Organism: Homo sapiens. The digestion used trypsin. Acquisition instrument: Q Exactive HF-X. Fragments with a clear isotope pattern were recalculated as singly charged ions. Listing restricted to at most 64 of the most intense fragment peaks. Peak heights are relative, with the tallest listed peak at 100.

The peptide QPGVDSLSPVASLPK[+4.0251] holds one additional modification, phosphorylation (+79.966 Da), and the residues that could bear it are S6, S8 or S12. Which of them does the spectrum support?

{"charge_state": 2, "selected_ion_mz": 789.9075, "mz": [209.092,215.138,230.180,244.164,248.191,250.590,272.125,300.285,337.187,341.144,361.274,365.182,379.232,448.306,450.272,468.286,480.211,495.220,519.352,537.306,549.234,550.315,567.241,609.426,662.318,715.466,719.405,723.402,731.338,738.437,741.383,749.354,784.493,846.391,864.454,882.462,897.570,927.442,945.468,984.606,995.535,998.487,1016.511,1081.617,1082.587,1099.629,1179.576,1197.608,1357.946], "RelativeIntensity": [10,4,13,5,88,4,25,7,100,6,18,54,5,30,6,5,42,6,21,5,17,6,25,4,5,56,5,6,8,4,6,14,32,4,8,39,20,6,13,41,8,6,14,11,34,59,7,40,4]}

Modified at S8: QPGVDSLS[+79.9663]PVASLPK[+4.0251]. Judged by y8 at 882.462 and y9 at 995.535, the fit is to S8 and not to S6. Localization to S8 is in line with y4 at 448.306, y5 at 519.352 and y7 at 715.466; localization to S12 is not.

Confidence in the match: confident
Peak assignments:
b2-NH3: 209.092
y2-H2O: 230.180
y2: 248.191
int(GVD): 272.125
y3: 361.274
b4-NH3: 365.182
y4: 448.306
b5-NH3: 480.211
y5: 519.352
y11-H3PO4++: 550.315
b6-NH3: 567.241
y7: 715.466
y8-H3PO4: 784.493
y8-H2O: 864.454
y8: 882.462
y9-H3PO4: 897.570
y10-H3PO4: 984.606
y9: 995.535
y10: 1082.587
y11-H3PO4: 1099.629
y11: 1197.608